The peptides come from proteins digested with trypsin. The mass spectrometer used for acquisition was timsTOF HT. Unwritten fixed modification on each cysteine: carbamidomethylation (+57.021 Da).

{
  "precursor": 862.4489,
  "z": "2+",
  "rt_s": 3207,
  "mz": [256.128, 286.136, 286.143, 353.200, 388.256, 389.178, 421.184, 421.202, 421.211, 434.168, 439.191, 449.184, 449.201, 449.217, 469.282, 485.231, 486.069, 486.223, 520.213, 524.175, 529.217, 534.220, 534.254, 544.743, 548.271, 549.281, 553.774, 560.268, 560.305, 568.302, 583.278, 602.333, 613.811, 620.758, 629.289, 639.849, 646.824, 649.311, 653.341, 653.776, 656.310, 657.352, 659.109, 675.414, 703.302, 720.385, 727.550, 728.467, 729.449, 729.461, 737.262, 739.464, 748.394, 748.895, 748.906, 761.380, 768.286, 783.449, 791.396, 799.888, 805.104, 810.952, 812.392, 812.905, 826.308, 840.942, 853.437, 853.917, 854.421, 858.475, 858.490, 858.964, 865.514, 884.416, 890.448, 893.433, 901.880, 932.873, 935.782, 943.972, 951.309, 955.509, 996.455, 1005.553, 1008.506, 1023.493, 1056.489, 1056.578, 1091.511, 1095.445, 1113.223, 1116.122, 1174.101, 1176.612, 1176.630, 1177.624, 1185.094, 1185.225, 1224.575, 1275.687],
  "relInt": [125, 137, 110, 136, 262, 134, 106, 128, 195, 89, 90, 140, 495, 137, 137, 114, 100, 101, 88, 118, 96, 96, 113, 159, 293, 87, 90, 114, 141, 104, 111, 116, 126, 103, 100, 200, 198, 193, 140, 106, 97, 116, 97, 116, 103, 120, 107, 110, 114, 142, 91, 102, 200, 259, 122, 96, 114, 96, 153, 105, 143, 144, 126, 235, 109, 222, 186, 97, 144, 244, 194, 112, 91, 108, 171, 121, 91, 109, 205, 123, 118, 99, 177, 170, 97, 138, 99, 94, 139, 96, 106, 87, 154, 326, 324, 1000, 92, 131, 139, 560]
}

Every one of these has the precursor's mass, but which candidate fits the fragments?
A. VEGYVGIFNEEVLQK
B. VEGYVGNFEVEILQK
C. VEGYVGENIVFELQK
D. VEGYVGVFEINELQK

The answer is B, VEGYVGNFEVEILQK. The counts of b and y ions that match are 9 for A, 12 for B, 9 for C and 9 for D.

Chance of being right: 99%
Marked peaks:
286.143	b_3
388.256	y_3
449.201	b_4
548.271	b_5
560.305	y_9++
729.449	y_6
748.394	y_13++
748.895	y_13++ isotope
812.905	y_14++
853.437	precursor-H2O++
858.490	y_7
1005.553	y_8
1176.630	y_10
1275.687	y_11